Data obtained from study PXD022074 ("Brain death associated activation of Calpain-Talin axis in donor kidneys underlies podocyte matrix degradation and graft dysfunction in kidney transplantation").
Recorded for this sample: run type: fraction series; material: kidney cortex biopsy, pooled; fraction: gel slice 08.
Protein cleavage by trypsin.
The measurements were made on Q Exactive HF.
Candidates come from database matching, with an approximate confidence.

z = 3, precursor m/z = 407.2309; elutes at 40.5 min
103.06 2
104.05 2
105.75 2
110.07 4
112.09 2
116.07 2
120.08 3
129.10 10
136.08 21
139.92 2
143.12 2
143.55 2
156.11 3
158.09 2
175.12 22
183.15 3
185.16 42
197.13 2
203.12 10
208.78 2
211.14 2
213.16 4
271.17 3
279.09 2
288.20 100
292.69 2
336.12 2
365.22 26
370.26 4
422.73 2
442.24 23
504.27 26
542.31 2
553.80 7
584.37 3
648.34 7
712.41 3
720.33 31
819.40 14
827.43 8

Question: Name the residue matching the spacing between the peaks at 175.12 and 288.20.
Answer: Difference 113.08, in line with leucine or isoleucine (L/I) (residue mass 113.08).

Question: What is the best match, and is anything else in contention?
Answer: LVYDGIRDIR
Chance of being right: 99%
Not ruled out: none in contention

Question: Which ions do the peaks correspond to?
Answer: 175.12 y(1)+, 288.20 y(2)+, 365.22 y(6)++, 422.73 y(7)++, 504.27 y(8)++, 553.80 y(9)++, 213.16 b(2)+, 158.09 y(1)-NH3+, 271.17 y(2)-NH3+, 542.31 y(4)-NH3+, 712.41 y(6)-NH3+, 827.43 y(7)-NH3+, 185.16 a(2)+, 279.09 YD internal, 336.12 YDG internal, 442.24 DGIR internal, 112.09 R-NH3 immonium, 136.08 Y immonium

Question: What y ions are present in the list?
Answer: y1, y2, y6, y7, y8 and y9.

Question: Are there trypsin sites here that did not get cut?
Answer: Missed sites: 1, after R7.

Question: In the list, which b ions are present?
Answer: b2.

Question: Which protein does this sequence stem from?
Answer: Catenin alpha-1 (CTNNA1, P35221), residues 617 to 626.